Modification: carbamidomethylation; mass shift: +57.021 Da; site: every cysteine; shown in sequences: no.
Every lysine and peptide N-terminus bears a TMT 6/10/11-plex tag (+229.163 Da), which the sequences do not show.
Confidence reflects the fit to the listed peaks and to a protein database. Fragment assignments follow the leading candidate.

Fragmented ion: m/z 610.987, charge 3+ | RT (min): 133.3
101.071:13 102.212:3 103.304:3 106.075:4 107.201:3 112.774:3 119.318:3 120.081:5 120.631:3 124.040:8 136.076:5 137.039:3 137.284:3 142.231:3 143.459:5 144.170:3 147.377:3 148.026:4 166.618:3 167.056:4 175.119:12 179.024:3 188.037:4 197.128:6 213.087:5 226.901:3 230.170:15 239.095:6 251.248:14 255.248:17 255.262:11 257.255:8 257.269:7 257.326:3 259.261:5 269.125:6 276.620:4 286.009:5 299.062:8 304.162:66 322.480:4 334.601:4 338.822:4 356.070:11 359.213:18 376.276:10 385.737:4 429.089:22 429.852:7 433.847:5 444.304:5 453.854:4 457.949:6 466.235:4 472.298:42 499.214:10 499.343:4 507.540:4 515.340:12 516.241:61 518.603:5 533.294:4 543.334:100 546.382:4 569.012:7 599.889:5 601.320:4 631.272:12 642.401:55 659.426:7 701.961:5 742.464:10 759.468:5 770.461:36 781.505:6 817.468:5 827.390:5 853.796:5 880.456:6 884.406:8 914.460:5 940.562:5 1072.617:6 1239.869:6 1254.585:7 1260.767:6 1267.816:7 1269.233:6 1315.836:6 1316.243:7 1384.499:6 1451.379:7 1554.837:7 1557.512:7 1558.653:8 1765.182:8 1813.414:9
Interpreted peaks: 175.119 [y(1)] | 304.162 [y(2)] | 516.241 [y(4)] | 631.272 [y(5)] | 359.213 [b(1)] | 472.298 [b(2)] | 543.334 [b(3)] | 642.401 [b(4)] | 770.461 [b(5)] | 940.562 [b(7)] | 499.214 [y(4)-17] | 827.390 [y(7)-64] | 884.406 [y(8)-64] | 444.304 [a(2)] | 515.340 [a(3)] | 742.464 [a(5)] | 213.087 [DP internal] | 101.071 [immonium Q] | 230.170 [intact tag]
Candidates, best first:
  ELAVQLGM(+15.99)LDPDER, near certain
Mods: oxidation on M8 | Elemental formula: C75[13C]4H132N19[15N]O27S | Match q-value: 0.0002 | From protein: Peroxiredoxin-6 (A0A3Q2E494) | Protein positions: 107-120 | Protein's organism: Cyprinodon variegatus | Observed mass: 1829.939 Da

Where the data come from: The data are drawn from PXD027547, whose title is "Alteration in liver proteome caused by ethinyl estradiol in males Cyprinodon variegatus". The specimen is from Cyprinodon variegatus. Sample conditions: run type: fraction series; material: liver; sex: male; TMT mix: 5 ethinyl estradiol 100 ng/L pools and 5 solvent control (DMSO) pools; time: 7 days exposure. The proteins underwent trypsin digestion. Instrument of acquisition: LTQ Orbitrap Elite.